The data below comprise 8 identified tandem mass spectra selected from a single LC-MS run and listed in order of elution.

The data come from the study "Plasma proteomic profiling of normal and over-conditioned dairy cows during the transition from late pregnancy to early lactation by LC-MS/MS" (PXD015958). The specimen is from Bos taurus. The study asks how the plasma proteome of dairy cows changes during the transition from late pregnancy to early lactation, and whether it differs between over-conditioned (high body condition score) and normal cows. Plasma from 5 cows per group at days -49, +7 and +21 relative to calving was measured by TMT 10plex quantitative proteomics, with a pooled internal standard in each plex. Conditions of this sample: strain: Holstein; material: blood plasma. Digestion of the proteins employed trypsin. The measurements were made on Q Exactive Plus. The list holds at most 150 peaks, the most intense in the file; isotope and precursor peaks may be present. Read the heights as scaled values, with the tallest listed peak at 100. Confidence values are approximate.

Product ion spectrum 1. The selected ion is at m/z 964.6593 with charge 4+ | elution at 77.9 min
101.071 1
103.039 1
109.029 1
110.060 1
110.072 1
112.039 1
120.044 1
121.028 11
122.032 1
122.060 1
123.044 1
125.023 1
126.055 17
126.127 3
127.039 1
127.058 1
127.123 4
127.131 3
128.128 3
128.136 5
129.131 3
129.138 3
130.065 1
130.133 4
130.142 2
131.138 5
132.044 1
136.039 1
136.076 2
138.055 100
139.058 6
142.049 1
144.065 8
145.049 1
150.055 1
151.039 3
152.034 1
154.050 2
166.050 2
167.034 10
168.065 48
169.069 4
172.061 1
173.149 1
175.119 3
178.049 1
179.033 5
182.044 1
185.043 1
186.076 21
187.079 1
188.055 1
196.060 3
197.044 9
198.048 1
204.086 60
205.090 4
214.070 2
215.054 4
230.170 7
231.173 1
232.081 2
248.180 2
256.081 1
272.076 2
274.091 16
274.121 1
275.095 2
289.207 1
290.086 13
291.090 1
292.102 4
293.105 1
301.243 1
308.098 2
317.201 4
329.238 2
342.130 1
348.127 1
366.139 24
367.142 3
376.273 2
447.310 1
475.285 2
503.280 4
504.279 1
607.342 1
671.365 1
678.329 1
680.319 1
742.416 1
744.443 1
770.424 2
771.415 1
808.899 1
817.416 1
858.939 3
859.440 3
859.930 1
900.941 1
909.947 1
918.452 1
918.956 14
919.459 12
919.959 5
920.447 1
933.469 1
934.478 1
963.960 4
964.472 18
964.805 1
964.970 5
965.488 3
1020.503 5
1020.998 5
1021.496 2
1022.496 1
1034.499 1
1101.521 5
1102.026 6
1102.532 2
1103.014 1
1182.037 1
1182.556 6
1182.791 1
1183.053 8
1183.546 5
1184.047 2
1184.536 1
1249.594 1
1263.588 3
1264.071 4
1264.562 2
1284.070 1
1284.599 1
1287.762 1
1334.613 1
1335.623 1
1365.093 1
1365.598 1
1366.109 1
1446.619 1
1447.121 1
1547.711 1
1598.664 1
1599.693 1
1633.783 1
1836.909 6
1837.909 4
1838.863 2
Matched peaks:
reporter ion	126.127
reporter ion	127.123
reporter ion	127.131
reporter ion	128.128
reporter ion	128.136
reporter ion	129.131
reporter ion	129.138
reporter ion	130.133
reporter ion	130.142
reporter ion	131.138
HexNAc fragment oxonium	138.055
HexNAc fragment oxonium isotope	139.058
HexNAc fragment oxonium	144.065
HexNAc-2H2O oxonium	168.065
HexNAc-2H2O oxonium isotope	169.069
y1	175.119
HexNAc-H2O oxonium	186.076
HexNAc-H2O oxonium isotope	187.079
HexNAc oxonium	204.086
HexNAc oxonium isotope	205.090
cleaved tag	230.170
cleaved tag isotope	231.173
NeuAc-H2O oxonium	274.091
NeuAc-H2O oxonium isotope	275.095
NeuGc-H2O oxonium	290.086
NeuGc-H2O oxonium isotope	291.090
NeuAc oxonium	292.102
NeuAc oxonium isotope	293.105
NeuGc oxonium	308.098
b1	317.201
HexHexNAc oxonium	366.139
HexHexNAc oxonium isotope	367.142
a2	475.285
b2	503.280
b2 isotope	504.279
Y0^2	817.416
Y1^2	918.956
Y1^2 isotope	919.459
Y1^2 2nd isotope	919.959
Y2^2	1020.503
Y2^2 isotope	1020.998
Y2^2 2nd isotope	1021.496
y10	1034.499
b8	1101.521
b8 isotope	1102.532
Y4^2	1182.556
Y4^2 isotope	1183.053
Y4^2 2nd isotope	1183.546
Y4^2 3rd isotope	1184.047
Y1	1836.909
Y1 isotope	1837.909
Candidate sequences:
#1 [TMT6plex]-SWPAVGN[Glycan:HexNAc4Hex5NeuAc1NeuGc1]C[Carbamidomethyl]SSAIR selected as M+1, 0.90
Modifications: a TMT 6/10/11-plex tag on the N-terminus, an N-glycan of composition HexNAc4Hex5NeuAc1NeuGc1 on N7 and carbamidomethylation on C8 | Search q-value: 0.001 | Source protein: Hemopexin (HPX, Q3SZV7)

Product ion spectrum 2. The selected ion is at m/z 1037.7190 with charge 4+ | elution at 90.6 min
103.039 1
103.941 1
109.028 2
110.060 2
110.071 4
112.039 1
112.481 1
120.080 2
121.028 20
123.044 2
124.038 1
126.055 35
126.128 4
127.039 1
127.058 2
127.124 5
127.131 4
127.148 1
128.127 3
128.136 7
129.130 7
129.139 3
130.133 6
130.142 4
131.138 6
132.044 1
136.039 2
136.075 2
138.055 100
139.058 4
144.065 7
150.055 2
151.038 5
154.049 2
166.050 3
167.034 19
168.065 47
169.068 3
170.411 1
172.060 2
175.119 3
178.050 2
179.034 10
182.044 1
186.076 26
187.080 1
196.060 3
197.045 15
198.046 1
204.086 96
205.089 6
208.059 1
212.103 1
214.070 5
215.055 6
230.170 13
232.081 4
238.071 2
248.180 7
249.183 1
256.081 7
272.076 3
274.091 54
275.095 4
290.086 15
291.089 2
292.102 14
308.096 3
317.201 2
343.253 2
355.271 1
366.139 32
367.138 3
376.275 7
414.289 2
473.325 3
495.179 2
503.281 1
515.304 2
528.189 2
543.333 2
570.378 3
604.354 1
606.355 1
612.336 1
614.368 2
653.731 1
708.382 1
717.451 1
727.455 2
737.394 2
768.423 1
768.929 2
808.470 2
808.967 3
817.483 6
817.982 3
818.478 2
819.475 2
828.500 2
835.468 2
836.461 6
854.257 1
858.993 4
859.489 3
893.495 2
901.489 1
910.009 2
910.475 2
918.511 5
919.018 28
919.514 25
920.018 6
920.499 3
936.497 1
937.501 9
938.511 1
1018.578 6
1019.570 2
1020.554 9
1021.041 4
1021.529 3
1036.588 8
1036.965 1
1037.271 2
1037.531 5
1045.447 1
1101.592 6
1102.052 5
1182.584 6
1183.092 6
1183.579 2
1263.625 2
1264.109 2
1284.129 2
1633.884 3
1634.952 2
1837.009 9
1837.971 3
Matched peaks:
reporter ion	126.128
reporter ion	127.124
reporter ion	127.131
reporter ion	128.127
reporter ion	128.136
reporter ion	129.130
reporter ion	129.139
reporter ion	130.133
reporter ion	130.142
reporter ion	131.138
HexNAc fragment oxonium	138.055
HexNAc fragment oxonium isotope	139.058
HexNAc fragment oxonium	144.065
HexNAc-2H2O oxonium	168.065
HexNAc-2H2O oxonium isotope	169.068
HexNAc-H2O oxonium	186.076
HexNAc-H2O oxonium isotope	187.080
HexNAc oxonium	204.086
HexNAc oxonium isotope	205.089
cleaved tag	230.170
NeuAc-H2O oxonium	274.091
NeuAc-H2O oxonium isotope	275.095
NeuAc oxonium	292.102
b1	343.253
HexHexNAc oxonium	366.139
y1	376.275
b2	414.289
Hex2HexNAc oxonium	528.189
b3	543.333
b4	614.368
b5	727.455
Y0^2	817.483
Y0^2 isotope	817.982
Y0^2 2nd isotope	818.478
b6	828.500
Y1^2	919.018
Y1^2 isotope	919.514
Y1^2 2nd isotope	920.018
Y2^2	1020.554
Y3^2	1101.592
Y5^2	1263.625
Candidate sequences:
#1 [TMT6plex]-LAEALTTSQNK[TMT6plex], glycosylated (about 2514 Da of glycan, composition uncertain), 0.90

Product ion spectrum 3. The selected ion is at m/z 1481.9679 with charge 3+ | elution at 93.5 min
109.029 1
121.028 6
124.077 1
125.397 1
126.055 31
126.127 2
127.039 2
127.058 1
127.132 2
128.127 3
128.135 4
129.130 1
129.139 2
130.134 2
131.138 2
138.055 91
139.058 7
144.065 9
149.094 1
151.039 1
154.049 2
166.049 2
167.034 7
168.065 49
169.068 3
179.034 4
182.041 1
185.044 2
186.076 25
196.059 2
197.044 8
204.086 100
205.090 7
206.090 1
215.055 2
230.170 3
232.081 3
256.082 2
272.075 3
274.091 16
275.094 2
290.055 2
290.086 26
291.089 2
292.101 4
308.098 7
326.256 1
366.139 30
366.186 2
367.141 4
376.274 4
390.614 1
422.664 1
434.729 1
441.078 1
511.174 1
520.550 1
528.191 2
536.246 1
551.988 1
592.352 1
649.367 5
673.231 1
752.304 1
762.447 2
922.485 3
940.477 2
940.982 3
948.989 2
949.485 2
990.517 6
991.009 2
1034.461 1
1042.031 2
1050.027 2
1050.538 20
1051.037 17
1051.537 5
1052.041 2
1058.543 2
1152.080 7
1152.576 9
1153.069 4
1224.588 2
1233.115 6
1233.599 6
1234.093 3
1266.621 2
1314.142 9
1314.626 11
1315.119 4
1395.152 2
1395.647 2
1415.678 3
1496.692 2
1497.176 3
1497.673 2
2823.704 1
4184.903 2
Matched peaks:
reporter ion	126.127
reporter ion	127.132
reporter ion	128.127
reporter ion	128.135
reporter ion	129.130
reporter ion	129.139
reporter ion	130.134
reporter ion	131.138
HexNAc fragment oxonium	138.055
HexNAc fragment oxonium isotope	139.058
HexNAc fragment oxonium	144.065
HexNAc-2H2O oxonium	168.065
HexNAc-2H2O oxonium isotope	169.068
HexNAc-H2O oxonium	186.076
HexNAc oxonium	204.086
HexNAc oxonium isotope	205.090
cleaved tag	230.170
NeuAc-H2O oxonium	274.091
NeuAc-H2O oxonium isotope	275.094
NeuGc-H2O oxonium	290.086
NeuGc-H2O oxonium isotope	291.089
NeuAc oxonium	292.101
NeuGc oxonium	308.098
HexHexNAc oxonium	366.139
HexHexNAc oxonium isotope	367.141
y1	376.274
Hex2HexNAc oxonium	528.191
y3	592.352
y4	649.367
y5	762.447
y6	922.485
Y0^2	948.989
Y0^2 isotope	949.485
Y1^2	1050.538
Y1^2 isotope	1051.037
Y1^2 2nd isotope	1051.537
Y1^2 3rd isotope	1052.041
Y2^2	1152.080
Y2^2 isotope	1152.576
Y2^2 2nd isotope	1153.069
Y3^2	1233.115
y9	1266.621
Y4^2	1314.142
Y5^2	1395.152
Y5^2 isotope	1395.647
Candidate sequences:
#1 [TMT6plex]-N[Glycan:HexNAc4Hex7NeuAc1NeuGc1]SSLC[Carbamidomethyl]ALC[Carbamidomethyl]IGSEK[TMT6plex] selected as M+2, 0.90
Modifications: a TMT 6/10/11-plex tag on the N-terminus, an N-glycan of composition HexNAc4Hex7NeuAc1NeuGc1 on N1, carbamidomethylation on C5, carbamidomethylation on C8 and a TMT 6/10/11-plex tag on K13 | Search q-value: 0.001 | Source protein: Serotransferrin (TF, Q29443)

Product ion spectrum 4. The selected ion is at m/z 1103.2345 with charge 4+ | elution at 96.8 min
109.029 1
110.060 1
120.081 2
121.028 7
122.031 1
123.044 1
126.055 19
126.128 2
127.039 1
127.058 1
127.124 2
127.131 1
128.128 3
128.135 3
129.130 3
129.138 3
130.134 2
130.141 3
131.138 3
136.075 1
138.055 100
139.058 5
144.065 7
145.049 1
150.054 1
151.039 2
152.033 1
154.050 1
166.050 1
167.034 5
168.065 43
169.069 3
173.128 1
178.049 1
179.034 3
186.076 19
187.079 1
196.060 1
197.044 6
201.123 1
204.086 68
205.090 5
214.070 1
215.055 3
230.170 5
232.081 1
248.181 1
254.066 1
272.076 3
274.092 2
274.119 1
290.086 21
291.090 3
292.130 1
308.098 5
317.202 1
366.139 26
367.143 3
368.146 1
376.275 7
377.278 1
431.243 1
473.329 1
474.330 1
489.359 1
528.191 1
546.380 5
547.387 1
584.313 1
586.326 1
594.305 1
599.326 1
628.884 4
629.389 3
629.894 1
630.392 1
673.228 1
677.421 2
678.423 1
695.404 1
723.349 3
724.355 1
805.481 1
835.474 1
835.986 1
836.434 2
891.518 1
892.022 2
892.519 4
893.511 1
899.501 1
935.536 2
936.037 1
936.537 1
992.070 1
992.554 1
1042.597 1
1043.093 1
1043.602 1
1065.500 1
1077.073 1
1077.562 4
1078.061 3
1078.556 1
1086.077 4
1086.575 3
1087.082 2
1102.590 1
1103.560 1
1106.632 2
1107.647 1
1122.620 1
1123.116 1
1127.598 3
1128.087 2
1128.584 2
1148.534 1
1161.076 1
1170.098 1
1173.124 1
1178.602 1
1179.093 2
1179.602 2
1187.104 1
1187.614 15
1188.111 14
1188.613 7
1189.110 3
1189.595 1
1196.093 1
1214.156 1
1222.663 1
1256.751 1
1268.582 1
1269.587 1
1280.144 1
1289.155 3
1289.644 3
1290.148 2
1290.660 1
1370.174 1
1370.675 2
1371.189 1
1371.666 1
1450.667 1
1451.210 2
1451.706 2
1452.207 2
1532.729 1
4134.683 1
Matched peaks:
reporter ion	126.128
reporter ion	127.124
reporter ion	127.131
reporter ion	128.128
reporter ion	128.135
reporter ion	129.130
reporter ion	129.138
reporter ion	130.134
reporter ion	130.141
reporter ion	131.138
imm(Y)	136.075
HexNAc fragment oxonium	138.055
HexNAc fragment oxonium isotope	139.058
HexNAc fragment oxonium	144.065
HexNAc-2H2O oxonium	168.065
HexNAc-2H2O oxonium isotope	169.069
int LS-CO	173.128
HexNAc-H2O oxonium	186.076
HexNAc-H2O oxonium isotope	187.079
int LS	201.123
HexNAc oxonium	204.086
HexNAc oxonium isotope	205.090
cleaved tag	230.170
NeuGc-H2O oxonium	290.086
NeuGc-H2O oxonium isotope	291.090
NeuGc oxonium	308.098
HexHexNAc oxonium	366.139
HexHexNAc oxonium isotope	367.143
HexHexNAc oxonium 2nd isotope	368.146
y1	376.275
y1 isotope	377.278
b2	431.243
y2	489.359
Hex2HexNAc oxonium	528.191
y3	546.380
y3 isotope	547.387
b3	594.305
y4	677.421
y4 isotope	678.423
b4	723.349
b4 isotope	724.355
y5	805.481
b5	836.434
y6	892.519
Y0^2	1086.077
Y0^2 isotope	1086.575
Y0^2 2nd isotope	1087.082
y8	1106.632
Y1^2	1187.614
Y1^2 isotope	1188.111
Y1^2 2nd isotope	1188.613
Y1^2 3rd isotope	1189.110
Y2^2	1289.155
Y3^2	1370.174
Y3^2 isotope	1370.675
Y4^2	1451.210
Y4^2 isotope	1451.706
Y4^2 2nd isotope	1452.207
Candidate sequences:
#1 [TMT6plex]-SNYELN[Glycan:HexNAc4Hex5NeuGc2]DTLSQMGIK[TMT6plex] selected as M+2, 0.90
Modifications: a TMT 6/10/11-plex tag on the N-terminus, an N-glycan of composition HexNAc4Hex5NeuGc2 on N6 and a TMT 6/10/11-plex tag on K15 | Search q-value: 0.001

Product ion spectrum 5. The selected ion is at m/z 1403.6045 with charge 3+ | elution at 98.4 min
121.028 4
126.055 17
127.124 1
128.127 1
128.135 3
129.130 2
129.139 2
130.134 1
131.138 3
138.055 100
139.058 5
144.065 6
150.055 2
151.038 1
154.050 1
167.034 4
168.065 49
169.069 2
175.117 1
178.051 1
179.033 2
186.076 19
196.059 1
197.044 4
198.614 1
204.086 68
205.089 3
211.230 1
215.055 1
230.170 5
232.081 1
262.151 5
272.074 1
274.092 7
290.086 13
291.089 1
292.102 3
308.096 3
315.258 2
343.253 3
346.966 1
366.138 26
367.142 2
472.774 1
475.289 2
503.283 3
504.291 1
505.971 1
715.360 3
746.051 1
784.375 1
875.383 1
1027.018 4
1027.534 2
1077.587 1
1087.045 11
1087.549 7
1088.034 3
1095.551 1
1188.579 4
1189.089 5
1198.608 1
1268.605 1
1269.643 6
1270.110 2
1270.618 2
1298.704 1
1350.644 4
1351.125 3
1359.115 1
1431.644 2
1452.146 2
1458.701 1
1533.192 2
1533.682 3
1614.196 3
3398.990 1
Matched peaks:
reporter ion	127.124
reporter ion	128.127
reporter ion	128.135
reporter ion	129.130
reporter ion	129.139
reporter ion	130.134
reporter ion	131.138
HexNAc fragment oxonium	138.055
HexNAc fragment oxonium isotope	139.058
HexNAc fragment oxonium	144.065
HexNAc-2H2O oxonium	168.065
HexNAc-2H2O oxonium isotope	169.069
y1	175.117
HexNAc-H2O oxonium	186.076
HexNAc oxonium	204.086
HexNAc oxonium isotope	205.089
cleaved tag	230.170
y2	262.151
a1	315.258
b1	343.253
HexHexNAc oxonium	366.138
HexHexNAc oxonium isotope	367.142
a2	475.289
b2	503.283
b2 isotope	504.291
b4	715.360
b5	875.383
y10-H2O	1077.587
Y1^2	1087.045
Y1^2 isotope	1087.549
Y2^2	1188.579
Y2^2 isotope	1189.089
b8	1198.608
b9	1269.643
Y4^2	1350.644
Y5^2	1431.644
Candidate sequences:
#1 [TMT6plex]-LC[Carbamidomethyl]PDC[Carbamidomethyl]PLLAPLNDSR with an N-glycan of about 2239 Da, composition not settled, 0.90

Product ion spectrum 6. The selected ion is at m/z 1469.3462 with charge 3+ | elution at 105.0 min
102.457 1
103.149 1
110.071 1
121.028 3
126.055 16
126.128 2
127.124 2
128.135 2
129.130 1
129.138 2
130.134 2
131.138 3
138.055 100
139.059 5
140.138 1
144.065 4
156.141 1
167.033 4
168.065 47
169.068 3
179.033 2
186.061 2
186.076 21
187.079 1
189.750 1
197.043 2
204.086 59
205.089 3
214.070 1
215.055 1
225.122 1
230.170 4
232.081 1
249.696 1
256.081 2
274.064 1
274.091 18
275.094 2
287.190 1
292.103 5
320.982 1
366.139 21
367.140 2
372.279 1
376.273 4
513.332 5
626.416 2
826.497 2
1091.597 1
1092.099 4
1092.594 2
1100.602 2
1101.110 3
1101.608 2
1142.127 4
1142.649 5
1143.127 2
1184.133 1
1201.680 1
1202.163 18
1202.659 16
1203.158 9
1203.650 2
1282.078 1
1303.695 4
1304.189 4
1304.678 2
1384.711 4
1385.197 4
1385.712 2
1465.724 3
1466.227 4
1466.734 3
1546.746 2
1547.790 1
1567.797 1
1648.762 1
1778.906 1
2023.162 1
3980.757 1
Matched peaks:
reporter ion	126.128
reporter ion	127.124
reporter ion	128.135
reporter ion	129.130
reporter ion	129.138
reporter ion	130.134
reporter ion	131.138
HexNAc fragment oxonium	138.055
HexNAc fragment oxonium isotope	139.059
HexNAc fragment oxonium	144.065
HexNAc-2H2O oxonium	168.065
HexNAc-2H2O oxonium isotope	169.068
HexNAc-H2O oxonium	186.076
HexNAc-H2O oxonium isotope	187.079
HexNAc oxonium	204.086
HexNAc oxonium isotope	205.089
cleaved tag	230.170
NeuAc-H2O oxonium	274.091
NeuAc-H2O oxonium isotope	275.094
b1	287.190
NeuAc oxonium	292.103
HexHexNAc oxonium	366.139
HexHexNAc oxonium isotope	367.140
a2	372.279
y1	376.273
y2	513.332
y3	626.416
y5	826.497
Y1^2	1202.163
Y1^2 isotope	1202.659
Y1^2 2nd isotope	1203.158
Y1^2 3rd isotope	1203.650
Y2^2	1303.695
Y2^2 isotope	1304.189
Y3^2	1384.711
Candidate sequences:
#1 [TMT6plex]-GLGFN[Glycan:HexNAc4Hex5NeuAc2]LTELAEAEIHK[TMT6plex] selected as M+1, 0.90
Modifications: a TMT 6/10/11-plex tag on the N-terminus, an N-glycan of composition HexNAc4Hex5NeuAc2 on N5 and a TMT 6/10/11-plex tag on K16 | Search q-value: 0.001 | Source protein: Alpha-1-antiproteinase (SERPINA1, P34955)

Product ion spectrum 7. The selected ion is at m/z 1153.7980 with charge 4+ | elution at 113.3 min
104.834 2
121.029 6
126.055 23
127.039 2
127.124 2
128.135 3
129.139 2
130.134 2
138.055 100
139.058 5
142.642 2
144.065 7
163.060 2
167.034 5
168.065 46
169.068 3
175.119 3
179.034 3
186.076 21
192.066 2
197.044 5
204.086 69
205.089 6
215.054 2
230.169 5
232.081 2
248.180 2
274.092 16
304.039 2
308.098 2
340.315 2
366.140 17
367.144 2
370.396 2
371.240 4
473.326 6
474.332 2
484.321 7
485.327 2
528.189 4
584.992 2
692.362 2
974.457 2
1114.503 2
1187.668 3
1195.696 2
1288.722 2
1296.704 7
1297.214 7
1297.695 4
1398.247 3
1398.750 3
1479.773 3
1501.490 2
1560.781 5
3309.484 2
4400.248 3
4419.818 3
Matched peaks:
reporter ion	127.124
reporter ion	128.135
reporter ion	129.139
reporter ion	130.134
HexNAc fragment oxonium	138.055
HexNAc fragment oxonium isotope	139.058
HexNAc fragment oxonium	144.065
HexNAc-2H2O oxonium	168.065
HexNAc-2H2O oxonium isotope	169.068
y1	175.119
HexNAc-H2O oxonium	186.076
HexNAc oxonium	204.086
HexNAc oxonium isotope	205.089
cleaved tag	230.169
HexHexNAc oxonium	366.140
HexHexNAc oxonium isotope	367.144
y3	371.240
y4	484.321
y4 isotope	485.327
Hex2HexNAc oxonium	528.189
y10	1187.668
y11	1288.722
Y1^2	1296.704
Y1^2 isotope	1297.214
Y2^2	1398.247
Y2^2 isotope	1398.750
Candidate sequences:
#1 [TMT6plex]-VTNETLTLTFTVLQDIPVR with an N-glycan of about 2223 Da, composition not settled, 0.90

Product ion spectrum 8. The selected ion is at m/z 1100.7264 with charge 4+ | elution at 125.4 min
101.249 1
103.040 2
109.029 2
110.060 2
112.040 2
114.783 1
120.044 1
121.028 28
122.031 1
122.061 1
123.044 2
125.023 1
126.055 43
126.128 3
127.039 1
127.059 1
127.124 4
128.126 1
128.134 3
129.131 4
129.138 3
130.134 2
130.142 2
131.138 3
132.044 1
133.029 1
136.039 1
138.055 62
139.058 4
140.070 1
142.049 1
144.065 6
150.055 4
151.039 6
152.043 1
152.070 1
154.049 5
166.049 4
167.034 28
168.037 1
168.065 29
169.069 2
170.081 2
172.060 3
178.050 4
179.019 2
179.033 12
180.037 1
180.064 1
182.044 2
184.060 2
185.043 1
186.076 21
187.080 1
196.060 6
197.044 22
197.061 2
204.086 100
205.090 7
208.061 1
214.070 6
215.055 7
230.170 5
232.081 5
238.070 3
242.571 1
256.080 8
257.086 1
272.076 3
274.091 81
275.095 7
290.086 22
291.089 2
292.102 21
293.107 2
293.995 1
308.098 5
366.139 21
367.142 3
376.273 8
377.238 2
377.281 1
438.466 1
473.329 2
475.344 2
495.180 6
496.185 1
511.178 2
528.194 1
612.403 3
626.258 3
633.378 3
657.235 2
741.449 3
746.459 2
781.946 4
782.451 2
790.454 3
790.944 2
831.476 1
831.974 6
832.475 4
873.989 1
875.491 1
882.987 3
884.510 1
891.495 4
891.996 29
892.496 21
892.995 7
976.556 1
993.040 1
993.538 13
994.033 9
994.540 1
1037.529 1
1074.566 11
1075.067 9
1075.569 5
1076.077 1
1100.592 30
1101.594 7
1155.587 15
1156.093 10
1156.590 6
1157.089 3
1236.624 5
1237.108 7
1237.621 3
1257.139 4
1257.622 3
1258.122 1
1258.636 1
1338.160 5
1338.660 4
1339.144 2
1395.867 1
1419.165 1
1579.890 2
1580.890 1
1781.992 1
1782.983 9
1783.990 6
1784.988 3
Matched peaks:
reporter ion	126.128
reporter ion	127.124
reporter ion	128.126
reporter ion	128.134
reporter ion	129.131
reporter ion	129.138
reporter ion	130.134
reporter ion	130.142
reporter ion	131.138
HexNAc fragment oxonium	138.055
HexNAc fragment oxonium isotope	139.058
HexNAc fragment oxonium	144.065
HexNAc-2H2O oxonium	168.065
HexNAc-2H2O oxonium isotope	169.069
HexNAc-H2O oxonium	186.076
HexNAc-H2O oxonium isotope	187.080
HexNAc oxonium	204.086
HexNAc oxonium isotope	205.090
cleaved tag	230.170
NeuAc-H2O oxonium	274.091
NeuAc-H2O oxonium isotope	275.095
NeuAc oxonium	292.102
NeuAc oxonium isotope	293.107
HexHexNAc oxonium	366.139
HexHexNAc oxonium isotope	367.142
y1	376.273
b1	377.238
Hex2HexNAc oxonium	528.194
y3	633.378
HexHexNAcNeuAc oxonium	657.235
y4	746.459
Y0^2	790.454
y5	875.491
Y1^2	891.996
Y1^2 isotope	892.496
Y1^2 2nd isotope	892.995
y6	976.556
Y2^2	993.538
Y2^2 isotope	994.033
Y2^2 2nd isotope	994.540
Y3^2	1074.566
Y3^2 isotope	1075.067
Y3^2 2nd isotope	1075.569
Y3^2 3rd isotope	1076.077
Y4^2	1155.587
Y4^2 isotope	1156.093
Y4^2 2nd isotope	1156.590
Y4^2 3rd isotope	1157.089
Y5^2	1236.624
Y0	1579.890
Y0 isotope	1580.890
Y1	1782.983
Y1 isotope	1783.990
Y1 2nd isotope	1784.988
Candidate sequences:
#1 [TMT6plex]-FNLTEIQEK[TMT6plex], glycosylated (about 2820 Da of glycan, composition uncertain), 0.90